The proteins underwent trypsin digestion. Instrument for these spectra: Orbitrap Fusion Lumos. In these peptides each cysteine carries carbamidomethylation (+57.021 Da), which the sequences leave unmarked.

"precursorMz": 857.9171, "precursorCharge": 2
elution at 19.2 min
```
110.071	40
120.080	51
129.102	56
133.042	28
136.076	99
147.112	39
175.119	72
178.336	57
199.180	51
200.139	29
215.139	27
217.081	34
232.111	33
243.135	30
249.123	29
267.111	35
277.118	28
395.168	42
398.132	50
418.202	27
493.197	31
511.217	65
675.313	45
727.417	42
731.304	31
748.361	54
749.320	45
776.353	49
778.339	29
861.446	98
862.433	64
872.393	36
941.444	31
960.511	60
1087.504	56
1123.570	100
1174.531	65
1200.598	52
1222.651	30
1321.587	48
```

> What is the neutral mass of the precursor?
1713.820 Da, obtained as 2 × (m/z − 1.00728).

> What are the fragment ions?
[(120.080, "Imm-F"), (136.076, "Imm-Y"), (175.119, "y1"), (249.123, "a2"), (277.118, "b2"), (418.202, "y4"), (493.197, "b4"), (748.361, "y7"), (861.446, "y8"), (960.511, "y9"), (1123.570, "y10"), (1222.651, "y11")]

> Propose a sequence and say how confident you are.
{"FESEVYVLSKDEGGR": 0.99}

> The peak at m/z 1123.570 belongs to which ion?
The peak at m/z 1123.570 is the ion y10, which here means the last 10 residues (YVLSKDEGGR), charge 1+.